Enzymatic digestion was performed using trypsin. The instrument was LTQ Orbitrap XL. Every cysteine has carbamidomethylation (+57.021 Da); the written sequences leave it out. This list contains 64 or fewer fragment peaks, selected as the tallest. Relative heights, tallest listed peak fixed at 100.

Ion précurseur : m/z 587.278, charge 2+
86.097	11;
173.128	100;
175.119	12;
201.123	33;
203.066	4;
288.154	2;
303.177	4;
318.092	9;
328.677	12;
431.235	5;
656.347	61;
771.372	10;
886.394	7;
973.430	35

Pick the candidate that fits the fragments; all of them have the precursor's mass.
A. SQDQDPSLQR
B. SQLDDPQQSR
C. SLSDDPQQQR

Select C (SLSDDPQQQR).

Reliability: high
Annotated peaks: y(1) +R (175.119), y(2) +Q (303.177), y(3) +Q (431.235), y(5) +PQ (656.347), y(5)²⁺ (328.677), y(6) +D (771.372), y(7) +D (886.394), y(8) +S (973.430), b(2) +SL (201.123), b(3) +S (288.154), a(2) (173.128), internal SD (203.066), internal SDD (318.092), L/I immonium (86.097)